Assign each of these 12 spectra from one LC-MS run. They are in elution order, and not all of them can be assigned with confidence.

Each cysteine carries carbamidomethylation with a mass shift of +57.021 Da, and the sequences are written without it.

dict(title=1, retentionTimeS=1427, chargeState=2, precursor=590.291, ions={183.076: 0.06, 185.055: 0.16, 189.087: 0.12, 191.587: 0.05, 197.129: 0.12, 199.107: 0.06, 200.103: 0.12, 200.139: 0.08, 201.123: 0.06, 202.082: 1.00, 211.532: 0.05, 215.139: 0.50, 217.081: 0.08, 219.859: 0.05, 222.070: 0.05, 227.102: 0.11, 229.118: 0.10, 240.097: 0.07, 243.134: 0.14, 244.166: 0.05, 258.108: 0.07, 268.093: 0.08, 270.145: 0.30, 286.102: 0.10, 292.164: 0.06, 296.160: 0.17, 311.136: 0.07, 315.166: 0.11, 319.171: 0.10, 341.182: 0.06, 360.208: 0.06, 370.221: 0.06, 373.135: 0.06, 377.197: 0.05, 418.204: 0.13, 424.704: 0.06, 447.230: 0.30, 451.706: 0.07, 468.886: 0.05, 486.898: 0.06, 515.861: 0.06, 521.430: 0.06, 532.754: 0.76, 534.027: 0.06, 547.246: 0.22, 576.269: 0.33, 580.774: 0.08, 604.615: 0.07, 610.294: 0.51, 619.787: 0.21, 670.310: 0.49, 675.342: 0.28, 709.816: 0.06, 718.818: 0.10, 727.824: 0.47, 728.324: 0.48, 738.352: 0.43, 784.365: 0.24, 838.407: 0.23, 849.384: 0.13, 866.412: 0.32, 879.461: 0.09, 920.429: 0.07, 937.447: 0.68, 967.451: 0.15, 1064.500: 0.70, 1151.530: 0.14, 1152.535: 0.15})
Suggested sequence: EIAQQYGAGSR - confident
Chemical formula: C49H78N16O18 | Measured neutral mass: 1178.567 Da
Matched peaks: 319.17: y3, 447.23: y5, 610.29: y6, 738.35: y7, 866.41: y8, 937.45: y9, 243.13: b2, 849.38: y8-NH3, 424.70: y8-H2O^2, 920.43: y9-NH3, 296.16: b3-H2O, 215.14: a2
Apparently also in the isolation window: SNLDTSSPEYKENER [z=3] - 202.08: b2, 315.17: b3, 418.20: y3, 547.25: y4, 675.34: y5, 838.41: y6, 967.45: y7, 1064.50: y8, 1151.53: y9

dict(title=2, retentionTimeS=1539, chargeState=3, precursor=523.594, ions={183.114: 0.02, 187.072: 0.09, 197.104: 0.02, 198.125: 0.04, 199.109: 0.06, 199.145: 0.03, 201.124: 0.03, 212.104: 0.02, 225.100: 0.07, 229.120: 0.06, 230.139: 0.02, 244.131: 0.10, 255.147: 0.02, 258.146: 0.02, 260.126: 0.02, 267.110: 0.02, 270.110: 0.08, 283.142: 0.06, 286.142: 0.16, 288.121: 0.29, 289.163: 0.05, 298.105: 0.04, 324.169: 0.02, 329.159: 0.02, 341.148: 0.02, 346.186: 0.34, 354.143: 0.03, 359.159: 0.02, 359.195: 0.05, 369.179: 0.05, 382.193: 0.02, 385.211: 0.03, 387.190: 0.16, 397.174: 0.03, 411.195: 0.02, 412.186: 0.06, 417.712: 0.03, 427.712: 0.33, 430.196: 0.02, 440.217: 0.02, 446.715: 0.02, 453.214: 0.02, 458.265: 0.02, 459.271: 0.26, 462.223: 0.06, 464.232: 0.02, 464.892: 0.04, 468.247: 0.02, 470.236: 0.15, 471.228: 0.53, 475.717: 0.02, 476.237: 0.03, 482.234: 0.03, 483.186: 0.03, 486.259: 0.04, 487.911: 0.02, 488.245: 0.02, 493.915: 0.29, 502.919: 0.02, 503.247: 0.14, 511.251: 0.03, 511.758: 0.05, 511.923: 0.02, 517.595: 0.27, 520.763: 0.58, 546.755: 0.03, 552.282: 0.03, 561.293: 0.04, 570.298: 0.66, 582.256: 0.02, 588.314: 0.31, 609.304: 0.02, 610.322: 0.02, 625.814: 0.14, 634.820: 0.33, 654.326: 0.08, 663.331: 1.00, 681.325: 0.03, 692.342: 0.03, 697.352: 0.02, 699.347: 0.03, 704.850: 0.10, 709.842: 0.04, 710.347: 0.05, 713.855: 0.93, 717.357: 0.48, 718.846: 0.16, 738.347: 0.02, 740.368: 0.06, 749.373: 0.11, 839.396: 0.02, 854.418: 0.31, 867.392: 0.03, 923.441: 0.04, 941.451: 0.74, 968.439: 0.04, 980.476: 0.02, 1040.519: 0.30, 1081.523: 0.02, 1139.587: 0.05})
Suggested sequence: AATGEVVSHEELGGGR - confident
Chemical formula: C64H105N21O25 | Measured neutral mass: 1567.760 Da
Matched peaks: 289.16: y3, 346.19: y4, 459.27: y5, 230.14: y5^2, 588.31: y6, 717.36: y7, 854.42: y8, 427.71: y8^2, 941.45: y9, 471.23: y9^2, 1040.52: y10, 520.76: y10^2, 1139.59: y11, 570.30: y11^2, 634.82: y12^2, 663.33: y13^2, 713.86: y14^2, 476.24: y14^3, 749.37: y15^2, 244.13: b3, 430.20: b5, 329.16: y4-NH3, 699.35: y7-H2O, 923.44: y9-H2O, 462.22: y9-H2O^2, 511.76: y10-H2O^2, 561.29: y11-H2O^2, 625.81: y12-H2O^2, 654.33: y13-H2O^2, 704.85: y14-H2O^2, 740.37: y15-H2O^2, 283.14: b4-H2O, 412.19: b5-H2O, 511.25: b6-H2O, 610.32: b7-H2O, 697.35: b8-H2O, 417.71: b9-H2O^2, 482.23: b10-H2O^2, 546.76: b11-H2O^2, 517.60: parent-H2O^3, 187.07: internal GE, 197.10: internal SH-CO, 199.15: internal VV, 201.12: internal EV-CO, 225.10: internal SH, 229.12: internal EV, 267.11: internal HE, 270.11: internal TGE-H2O, 286.14: internal GEV, 288.12: internal TGE, 324.17: internal VSH, 354.14: internal SHE, 359.16: internal ATGE, 385.21: internal GEVV, 387.19: internal TGEV, 453.21: internal VSHE, 483.19: internal SHEE

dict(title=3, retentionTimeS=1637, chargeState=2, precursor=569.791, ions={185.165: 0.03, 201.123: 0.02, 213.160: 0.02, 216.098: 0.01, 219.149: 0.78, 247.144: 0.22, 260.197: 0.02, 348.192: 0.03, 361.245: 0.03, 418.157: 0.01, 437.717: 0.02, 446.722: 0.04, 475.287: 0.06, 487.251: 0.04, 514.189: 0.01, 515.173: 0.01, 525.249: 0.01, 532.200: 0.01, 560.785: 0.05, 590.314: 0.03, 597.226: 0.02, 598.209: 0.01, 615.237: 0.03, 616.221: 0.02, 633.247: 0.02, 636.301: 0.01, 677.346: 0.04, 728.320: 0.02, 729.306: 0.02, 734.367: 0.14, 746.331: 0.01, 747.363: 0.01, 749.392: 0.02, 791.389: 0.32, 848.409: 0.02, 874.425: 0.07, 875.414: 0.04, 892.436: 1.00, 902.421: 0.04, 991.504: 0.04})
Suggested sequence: FVTGGSDNTLK - confident
Chemical formula: C49H79N13O18 | Measured neutral mass: 1137.567 Da
Matched peaks: 260.20: y2, 361.25: y3, 475.29: y4, 590.31: y5, 677.35: y6, 734.37: y7, 791.39: y8, 892.44: y9, 446.72: y9^2, 991.50: y10, 247.14: b2, 348.19: b3, 874.43: y9-H2O, 875.41: y9-NH3, 437.72: y9-H2O^2, 487.25: y10-H2O^2, 219.15: a2, 560.79: parent-H2O^2, 201.12: internal VT, 216.10: internal NT, 418.16: internal SDNT

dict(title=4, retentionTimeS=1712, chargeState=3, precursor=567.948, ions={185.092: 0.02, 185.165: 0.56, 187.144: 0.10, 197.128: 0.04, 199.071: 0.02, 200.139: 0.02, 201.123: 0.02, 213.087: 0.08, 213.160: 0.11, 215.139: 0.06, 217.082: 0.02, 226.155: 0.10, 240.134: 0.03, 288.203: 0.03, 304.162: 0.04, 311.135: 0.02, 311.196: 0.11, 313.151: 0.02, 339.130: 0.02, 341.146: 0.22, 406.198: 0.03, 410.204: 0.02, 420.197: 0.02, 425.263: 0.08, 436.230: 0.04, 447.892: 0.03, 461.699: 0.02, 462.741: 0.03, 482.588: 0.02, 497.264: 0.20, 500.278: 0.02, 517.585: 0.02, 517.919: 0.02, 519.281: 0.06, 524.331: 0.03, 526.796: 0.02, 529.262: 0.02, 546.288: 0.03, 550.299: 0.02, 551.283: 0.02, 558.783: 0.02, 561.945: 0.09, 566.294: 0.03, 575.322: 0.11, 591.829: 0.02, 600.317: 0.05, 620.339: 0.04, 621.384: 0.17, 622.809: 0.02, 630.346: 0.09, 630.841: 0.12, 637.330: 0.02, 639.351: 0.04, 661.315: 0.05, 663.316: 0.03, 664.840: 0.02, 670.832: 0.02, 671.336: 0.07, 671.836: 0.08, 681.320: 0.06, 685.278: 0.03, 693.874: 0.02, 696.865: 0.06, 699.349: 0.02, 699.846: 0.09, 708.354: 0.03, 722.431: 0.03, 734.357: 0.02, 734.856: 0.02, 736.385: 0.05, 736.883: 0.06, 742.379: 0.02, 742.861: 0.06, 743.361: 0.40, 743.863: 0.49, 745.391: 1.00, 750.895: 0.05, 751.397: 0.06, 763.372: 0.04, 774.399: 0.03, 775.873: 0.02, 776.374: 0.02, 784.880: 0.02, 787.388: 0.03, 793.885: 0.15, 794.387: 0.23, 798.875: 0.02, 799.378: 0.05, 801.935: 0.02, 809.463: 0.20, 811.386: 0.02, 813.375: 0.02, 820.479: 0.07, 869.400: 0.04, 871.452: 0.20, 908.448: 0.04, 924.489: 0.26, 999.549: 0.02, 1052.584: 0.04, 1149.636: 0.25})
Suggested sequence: QGTSEAEKPLDLEER - probable
Chemical formula: C70H116N20O29 | Measured neutral mass: 1700.822 Da
Matched peaks: 304.16: y2, 546.29: y4, 661.32: y5, 774.40: y6, 871.45: y7, 436.23: y7^2, 999.55: y8, 500.28: y8^2, 600.32: y10^2, 664.84: y11^2, 708.35: y12^2, 787.39: y14^2, 699.85: b13^2, 529.26: y4-NH3, 699.35: y12-H2O^2, 685.28: b7-H2O, 813.38: b8-H2O, 561.95: parent-H2O^3

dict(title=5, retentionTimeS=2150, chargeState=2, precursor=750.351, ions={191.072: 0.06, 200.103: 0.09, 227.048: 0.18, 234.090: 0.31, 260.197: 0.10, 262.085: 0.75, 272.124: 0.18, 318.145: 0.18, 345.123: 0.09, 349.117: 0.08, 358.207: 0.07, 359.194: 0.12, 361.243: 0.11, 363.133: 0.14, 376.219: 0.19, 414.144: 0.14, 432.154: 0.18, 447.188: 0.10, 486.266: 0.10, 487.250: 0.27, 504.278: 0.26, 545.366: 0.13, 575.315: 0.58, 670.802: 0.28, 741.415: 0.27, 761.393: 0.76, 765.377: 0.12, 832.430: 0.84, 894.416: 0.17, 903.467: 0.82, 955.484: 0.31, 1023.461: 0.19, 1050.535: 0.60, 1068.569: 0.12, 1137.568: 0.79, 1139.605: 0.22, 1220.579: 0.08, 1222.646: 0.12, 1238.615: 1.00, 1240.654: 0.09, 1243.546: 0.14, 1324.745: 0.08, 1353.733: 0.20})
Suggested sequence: TCTSFAAWAQQTK - confident
Chemical formula: C65H98N18O21S | Measured neutral mass: 1498.687 Da
Matched peaks: 376.22: y3, 504.28: y4, 575.32: y5, 761.39: y6, 832.43: y7, 903.47: y8, 1050.54: y9, 1137.57: y10, 1238.62: y11, 262.09: b2, 363.13: b3, 358.21: y3-H2O, 359.19: y3-NH3, 486.27: y4-H2O, 487.25: y4-NH3, 345.12: b3-H2O, 432.15: b4-H2O, 234.09: a2, 200.10: internal AQ, 349.12: internal CTS
Apparently also in the isolation window: TGPGYEEAAEAFEK [z=2] - 765.38: y7, 894.42: y8, 1023.46: y9, 1243.55: y11

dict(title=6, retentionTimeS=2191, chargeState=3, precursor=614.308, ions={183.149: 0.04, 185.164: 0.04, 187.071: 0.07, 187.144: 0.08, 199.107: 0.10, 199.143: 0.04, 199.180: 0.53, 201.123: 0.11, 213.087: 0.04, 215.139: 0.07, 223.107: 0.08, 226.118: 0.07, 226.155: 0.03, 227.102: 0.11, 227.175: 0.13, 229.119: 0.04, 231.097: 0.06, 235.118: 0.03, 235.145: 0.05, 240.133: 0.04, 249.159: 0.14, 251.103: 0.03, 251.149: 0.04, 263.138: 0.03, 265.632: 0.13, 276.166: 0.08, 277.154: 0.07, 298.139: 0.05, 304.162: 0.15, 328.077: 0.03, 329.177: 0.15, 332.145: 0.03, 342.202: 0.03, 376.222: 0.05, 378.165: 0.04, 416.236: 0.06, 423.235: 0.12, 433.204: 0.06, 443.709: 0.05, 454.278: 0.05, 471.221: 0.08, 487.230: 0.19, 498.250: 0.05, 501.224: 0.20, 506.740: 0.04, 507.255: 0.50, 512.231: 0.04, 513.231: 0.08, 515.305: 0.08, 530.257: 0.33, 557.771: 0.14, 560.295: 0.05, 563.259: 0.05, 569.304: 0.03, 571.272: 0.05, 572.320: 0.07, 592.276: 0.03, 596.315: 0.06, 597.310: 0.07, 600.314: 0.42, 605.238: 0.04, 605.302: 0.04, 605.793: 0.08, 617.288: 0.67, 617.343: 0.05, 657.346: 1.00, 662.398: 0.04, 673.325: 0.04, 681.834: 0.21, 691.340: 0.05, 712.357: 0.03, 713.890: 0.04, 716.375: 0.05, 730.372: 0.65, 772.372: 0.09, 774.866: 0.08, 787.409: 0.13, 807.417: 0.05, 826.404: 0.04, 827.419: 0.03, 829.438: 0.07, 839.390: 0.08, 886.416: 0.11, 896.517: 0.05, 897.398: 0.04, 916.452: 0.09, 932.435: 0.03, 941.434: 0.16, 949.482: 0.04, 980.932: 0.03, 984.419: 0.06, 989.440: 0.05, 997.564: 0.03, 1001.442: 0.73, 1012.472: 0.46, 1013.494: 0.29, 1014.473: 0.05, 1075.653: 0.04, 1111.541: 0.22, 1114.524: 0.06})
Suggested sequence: SYVHLPEDAVISPEER - confident
Chemical formula: C81H125N21O28 | Measured neutral mass: 1839.902 Da
Matched peaks: 304.16: y2, 433.20: y3, 530.26: y4, 265.63: y4^2, 617.29: y5, 730.37: y6, 829.44: y7, 251.10: b2, 487.23: b4, 600.31: b5, 826.40: b7, 941.43: b8, 471.22: b8^2, 1012.47: b9, 506.74: b9^2, 1111.54: b10, 513.23: y4-NH3, 712.36: y6-H2O, 223.11: a2, 572.32: a5, 512.23: internal PEDAV

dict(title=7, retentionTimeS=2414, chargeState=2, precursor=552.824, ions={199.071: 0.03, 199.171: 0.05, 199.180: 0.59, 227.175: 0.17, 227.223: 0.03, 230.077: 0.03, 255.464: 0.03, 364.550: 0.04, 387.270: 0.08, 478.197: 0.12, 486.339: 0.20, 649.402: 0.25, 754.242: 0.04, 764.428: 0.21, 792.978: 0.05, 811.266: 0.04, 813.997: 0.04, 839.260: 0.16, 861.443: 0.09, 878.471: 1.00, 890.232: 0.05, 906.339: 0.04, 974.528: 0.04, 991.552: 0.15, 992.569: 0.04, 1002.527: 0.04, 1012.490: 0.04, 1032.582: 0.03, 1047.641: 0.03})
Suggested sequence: LLNDYVVLR - confident
Chemical formula: C51H85N13O14 | Measured neutral mass: 1103.633 Da
Matched peaks: 387.27: y3, 486.34: y4, 649.40: y5, 764.43: y6, 878.47: y7, 991.55: y8, 227.18: b2, 861.44: y7-NH3, 974.53: y8-NH3, 199.18: a2, 230.08: internal ND

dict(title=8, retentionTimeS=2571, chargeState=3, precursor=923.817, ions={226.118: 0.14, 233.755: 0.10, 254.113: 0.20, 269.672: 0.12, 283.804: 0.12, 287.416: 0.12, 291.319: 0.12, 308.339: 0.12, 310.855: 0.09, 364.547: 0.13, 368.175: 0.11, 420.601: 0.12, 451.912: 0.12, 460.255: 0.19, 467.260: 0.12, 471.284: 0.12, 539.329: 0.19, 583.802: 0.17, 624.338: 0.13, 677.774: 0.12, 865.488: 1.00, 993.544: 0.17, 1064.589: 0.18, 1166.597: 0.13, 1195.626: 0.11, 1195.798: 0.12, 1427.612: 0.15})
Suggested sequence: FEGFTPTPPPPAPGALQAQPTGAPGPIR - possible
Measured neutral mass: 2768.429 Da
Matched peaks: 539.33: y5, 865.49: y9, 993.54: y10, 1064.59: y11, 226.12: internal APG, 460.26: internal PPPPA, 467.26: internal PGALQ

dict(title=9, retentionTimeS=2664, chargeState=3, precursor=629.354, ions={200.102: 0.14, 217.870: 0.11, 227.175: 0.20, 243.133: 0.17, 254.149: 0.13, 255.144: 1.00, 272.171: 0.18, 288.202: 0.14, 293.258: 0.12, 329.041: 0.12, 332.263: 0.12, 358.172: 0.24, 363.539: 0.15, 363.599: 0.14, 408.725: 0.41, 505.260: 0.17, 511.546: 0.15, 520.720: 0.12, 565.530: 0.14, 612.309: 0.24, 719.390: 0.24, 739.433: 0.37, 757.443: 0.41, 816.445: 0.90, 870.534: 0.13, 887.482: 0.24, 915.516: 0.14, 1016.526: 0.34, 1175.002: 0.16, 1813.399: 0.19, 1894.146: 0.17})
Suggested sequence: DSKLVTILEAPTLTAADK - probable
Chemical formula: C83H144N20O29 | Measured neutral mass: 1885.040 Da
Matched peaks: 505.26: y5, 719.39: y7, 816.45: y8, 408.73: y8^2, 887.48: y9, 1016.53: y10, 757.44: b7, 870.53: b8, 739.43: b7-H2O, 227.18: internal IL, 243.13: internal LE

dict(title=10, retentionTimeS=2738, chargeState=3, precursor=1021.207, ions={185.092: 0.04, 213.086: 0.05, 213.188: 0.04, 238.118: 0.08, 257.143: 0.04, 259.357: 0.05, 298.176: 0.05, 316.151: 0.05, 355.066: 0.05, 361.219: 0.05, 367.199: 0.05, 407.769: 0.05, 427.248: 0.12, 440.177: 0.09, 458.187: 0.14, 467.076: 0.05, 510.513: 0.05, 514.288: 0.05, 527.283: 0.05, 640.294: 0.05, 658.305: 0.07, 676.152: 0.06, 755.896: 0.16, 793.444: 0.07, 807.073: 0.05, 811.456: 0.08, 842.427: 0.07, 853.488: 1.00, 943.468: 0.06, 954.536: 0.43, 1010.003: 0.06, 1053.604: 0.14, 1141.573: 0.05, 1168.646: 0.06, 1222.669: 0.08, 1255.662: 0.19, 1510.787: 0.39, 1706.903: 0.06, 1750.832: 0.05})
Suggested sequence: GLLETPTVSAATVDPVPSASDVTPPQAVVSR - probable
Chemical formula: C133H221N35O47 | Measured neutral mass: 3060.599 Da
Matched peaks: 361.22: y3, 853.49: y8, 427.25: y8^2, 954.54: y9, 1053.60: y10, 1255.66: y12, 1510.79: y15, 755.90: y15^2, 1706.90: y17, 514.29: b5, 811.46: b8, 793.44: b8-H2O, 1222.67: b13-H2O, 185.09: internal PS, 213.09: internal DP, 298.18: internal PTV, 316.15: internal TVD, 458.19: internal PSASD, 527.28: internal PTVSAA

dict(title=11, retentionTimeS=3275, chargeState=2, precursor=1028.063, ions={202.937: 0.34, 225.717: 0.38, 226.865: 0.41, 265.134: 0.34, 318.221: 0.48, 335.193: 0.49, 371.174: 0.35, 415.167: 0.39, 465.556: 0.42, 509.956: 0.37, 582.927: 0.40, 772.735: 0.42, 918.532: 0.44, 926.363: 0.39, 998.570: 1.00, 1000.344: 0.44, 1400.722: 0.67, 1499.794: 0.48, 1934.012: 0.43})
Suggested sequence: ETLLVVGMDVPPAWLVTSK - possible
Measured neutral mass: 2054.111 Da
Matched peaks: 335.19: y3, 998.57: y9, 1400.72: y13, 1499.79: y14

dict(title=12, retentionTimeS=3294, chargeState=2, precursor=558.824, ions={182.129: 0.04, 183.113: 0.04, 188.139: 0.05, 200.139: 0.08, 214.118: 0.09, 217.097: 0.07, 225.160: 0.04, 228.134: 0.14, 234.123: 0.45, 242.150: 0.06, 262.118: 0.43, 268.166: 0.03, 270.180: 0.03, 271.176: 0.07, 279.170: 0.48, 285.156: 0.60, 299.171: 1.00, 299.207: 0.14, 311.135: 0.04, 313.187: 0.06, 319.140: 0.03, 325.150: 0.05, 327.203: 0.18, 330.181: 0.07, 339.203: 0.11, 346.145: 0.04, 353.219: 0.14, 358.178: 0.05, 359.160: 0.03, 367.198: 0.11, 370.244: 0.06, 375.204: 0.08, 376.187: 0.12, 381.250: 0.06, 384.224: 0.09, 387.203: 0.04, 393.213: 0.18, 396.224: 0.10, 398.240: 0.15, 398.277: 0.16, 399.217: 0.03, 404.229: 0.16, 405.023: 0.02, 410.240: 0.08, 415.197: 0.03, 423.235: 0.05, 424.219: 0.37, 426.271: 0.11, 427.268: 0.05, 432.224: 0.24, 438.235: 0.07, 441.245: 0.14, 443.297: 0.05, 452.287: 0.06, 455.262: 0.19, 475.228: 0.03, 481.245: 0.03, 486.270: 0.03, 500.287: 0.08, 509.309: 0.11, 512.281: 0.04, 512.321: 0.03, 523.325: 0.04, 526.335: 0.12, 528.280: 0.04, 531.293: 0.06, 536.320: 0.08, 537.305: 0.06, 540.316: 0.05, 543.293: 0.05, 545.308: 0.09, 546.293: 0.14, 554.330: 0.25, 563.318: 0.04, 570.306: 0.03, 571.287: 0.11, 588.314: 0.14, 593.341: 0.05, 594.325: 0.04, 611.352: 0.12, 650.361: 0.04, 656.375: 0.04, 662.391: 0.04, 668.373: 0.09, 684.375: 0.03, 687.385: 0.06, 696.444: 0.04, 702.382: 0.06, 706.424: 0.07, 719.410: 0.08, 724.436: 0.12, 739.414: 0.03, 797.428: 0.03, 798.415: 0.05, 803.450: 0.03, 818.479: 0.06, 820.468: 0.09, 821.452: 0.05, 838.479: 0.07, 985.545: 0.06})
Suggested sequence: GLQVGVGINFL - confident
Chemical formula: C52H85N13O14 | Measured neutral mass: 1115.633 Da
Matched peaks: 279.17: y2, 393.21: y3, 563.32: y5, 662.39: y6, 719.41: y7, 818.48: y8, 299.17: b3, 398.24: b4, 455.26: b5, 554.33: b6, 611.35: b7, 724.44: b8, 838.48: b9, 985.55: b10, 375.20: y3-H2O, 376.19: y3-NH3, 546.29: y5-NH3, 702.38: y7-NH3, 438.24: b5-NH3, 536.32: b6-H2O, 537.31: b6-NH3, 593.34: b7-H2O, 594.33: b7-NH3, 706.42: b8-H2O, 820.47: b9-H2O, 821.45: b9-NH3, 271.18: a3, 370.24: a4, 427.27: a5, 526.34: a6, 696.44: a8, 214.12: internal GVG, 270.18: internal VGI, 285.16: internal QVG, 313.19: internal VGVG, 327.20: internal GVGI, 384.22: internal QVGV, 432.22: internal GINF

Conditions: Source species: Thermochaetoides thermophila. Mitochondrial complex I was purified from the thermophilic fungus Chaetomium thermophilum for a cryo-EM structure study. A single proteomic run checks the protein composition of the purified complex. Purified complex I reduced with TCEP, alkylated with IAA, digested on S-Trap, C18 desalted; nanoLC on 50 cm C18 column, 45 min gradient, Orbitrap Fusion Lumos data-dependent HCD. The sample: material: purified mitochondrial complex I. Protein cleavage by trypsin. Measured on Orbitrap Fusion Lumos (HCD).